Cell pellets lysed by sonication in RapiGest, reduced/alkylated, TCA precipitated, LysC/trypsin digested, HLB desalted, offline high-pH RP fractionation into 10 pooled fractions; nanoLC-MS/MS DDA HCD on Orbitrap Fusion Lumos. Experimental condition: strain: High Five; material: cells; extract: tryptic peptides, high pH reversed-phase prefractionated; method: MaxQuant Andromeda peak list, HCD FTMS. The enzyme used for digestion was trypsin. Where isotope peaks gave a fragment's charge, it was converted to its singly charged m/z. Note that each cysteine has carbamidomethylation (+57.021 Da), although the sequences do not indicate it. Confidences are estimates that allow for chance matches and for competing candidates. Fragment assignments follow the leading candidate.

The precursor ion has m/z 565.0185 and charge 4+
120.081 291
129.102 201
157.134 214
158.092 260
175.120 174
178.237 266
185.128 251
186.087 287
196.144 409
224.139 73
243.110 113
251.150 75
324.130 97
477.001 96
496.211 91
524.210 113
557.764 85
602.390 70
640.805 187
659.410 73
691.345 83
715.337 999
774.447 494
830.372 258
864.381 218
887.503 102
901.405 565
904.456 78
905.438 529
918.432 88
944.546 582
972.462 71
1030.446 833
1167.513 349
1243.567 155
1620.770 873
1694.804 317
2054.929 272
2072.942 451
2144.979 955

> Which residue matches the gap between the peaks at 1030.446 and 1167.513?
Here the gap is 137.067, a match for histidine (H) with its residue mass of 137.059.

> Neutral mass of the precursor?
It is 2256.045 Da, since (m/z − 1.00728) × 4 gives that value.

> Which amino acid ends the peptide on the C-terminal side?
R = arginine.

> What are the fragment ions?
imm. F = 120.081, a2 = 157.134, y1-NH3 = 158.092, y1 = 175.120, b2 = 185.128, internal IH = 251.150, internal GEH = 324.130, y10++ = 640.805, y5 = 715.337, y6 = 830.372, y7 = 901.405, b16-NH3++ = 918.432, y16++ = 972.462, y8 = 1030.446, y9 = 1167.513, y13 = 1620.770, y17-H2O = 2054.929, y17 = 2072.942

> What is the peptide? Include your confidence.
IAEGEHPKDIHEADYFTER
Assignment confidence: 99%

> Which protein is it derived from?
dolichyl-diphosphooligosaccharide--protein glycotransferase (LOC118275936, A0A9R0DEK2, Spodoptera frugiperda), residues 630 to 648; the same sequence is also encoded elsewhere (other genes: 3).

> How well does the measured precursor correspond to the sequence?
Error +0.1 ppm vs. calculated m/z 565.0185.